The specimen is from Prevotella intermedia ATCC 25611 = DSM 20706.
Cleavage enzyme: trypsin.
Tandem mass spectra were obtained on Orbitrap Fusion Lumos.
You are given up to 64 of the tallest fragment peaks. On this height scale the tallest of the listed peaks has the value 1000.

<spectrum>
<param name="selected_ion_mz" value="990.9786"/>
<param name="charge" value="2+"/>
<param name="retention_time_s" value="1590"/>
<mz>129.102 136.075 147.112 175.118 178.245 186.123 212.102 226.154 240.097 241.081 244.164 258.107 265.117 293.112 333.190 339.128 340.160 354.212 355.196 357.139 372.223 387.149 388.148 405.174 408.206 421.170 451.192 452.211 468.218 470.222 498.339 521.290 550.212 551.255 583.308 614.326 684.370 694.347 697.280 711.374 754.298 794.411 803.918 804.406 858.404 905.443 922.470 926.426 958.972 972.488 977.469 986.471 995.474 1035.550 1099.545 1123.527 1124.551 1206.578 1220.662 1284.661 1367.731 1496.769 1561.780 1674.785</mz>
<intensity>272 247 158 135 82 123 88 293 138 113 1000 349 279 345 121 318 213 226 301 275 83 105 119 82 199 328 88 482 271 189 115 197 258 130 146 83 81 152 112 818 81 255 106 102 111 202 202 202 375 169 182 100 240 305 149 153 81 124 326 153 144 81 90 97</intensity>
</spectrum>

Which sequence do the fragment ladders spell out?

A neutral mass of 1979.943 Da follows from the precursor at m/z 990.9786 with charge 2+.

The y series is read from the C-terminus and starts from water plus a proton (19.018):
y1 147.112: +128.094 = K
y2 244.164: +97.052 = P
y3 372.223: +128.059 = Q
y5 614.326: +242.103 = a gap that could be N + Q
y6 711.374: +97.048 = P
y7 858.404: +147.030 = M(+15.99)
y8 986.471: +128.067 = Q
y9 1099.545: +113.074 = L/I
y11 1284.661: +185.116 = a gap that could be G + K
Gap from the last y ion to MH+: 696.29 = an unresolved gap

Here is the b series, read from the N-terminus and starting from a proton (1.007):
b2 293.112: +292.105 = a gap that could be E + Y
b3 421.170: +128.058 = Q
b4 550.212: +129.042 = E
b5 697.280: +147.068 = F
b6 754.298: +57.018 = G
b8 995.474: +241.176 = a gap that could be K + L/I
b9 1123.527: +128.053 = Q

The complement of y 1099.545 lies 128.11 from b 754.298: K

Partial sequence: [292.105 Da]QEFGKLQM(+15.99)P[242.103 Da]QPK. Mass does not tell L from I, so L stands for either.

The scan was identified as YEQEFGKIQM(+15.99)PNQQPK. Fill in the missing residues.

292.105: YE, 292.106 by calculation
242.103: NQ, 242.102 by calculation
Its calculated mass is 1979.941 Da, and the precursor gives 1979.943.

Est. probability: 99%
Assigned peaks: 244.16 (y2); 711.37 (y6); 958.97 (precursor-CH4SO++); 258.11 (int(EQ)); 293.11 (b2); 421.17 (b3); 1220.66 (y11-CH4SO); 1035.55 (y9-CH4SO); 355.20 (y3-NH3); 226.15 (y2-H2O); 265.12 (a2); 129.10 (y1-H2O); 468.22 (int(PNQQ)); 550.21 (b4); 794.41 (y7-CH4SO); 136.08 (immonium Y); 995.47 (b8); 354.21 (y3-H2O); 340.16 (int(PNQ)); 922.47 (y8-CH4SO); 977.47 (b8-H2O); 147.11 (y1); 1284.66 (y11); 1123.53 (b9); 694.35 (y6-NH3); 1099.55 (y9); 1367.73 (y12-CH4SO); 240.10 (int(EQ-H2O)); 1206.58 (b10-CH4SO); 186.12 (int(GK)); 333.19 (int(FGK)); 697.28 (b5); 858.40 (y7); 387.15 (int(EQE)); 986.47 (y8); 212.10 (int(PN)); 614.33 (y5); 372.22 (y3); 405.17 (int(QEF)); 754.30 (b6); 1496.77 (y13-CH4SO)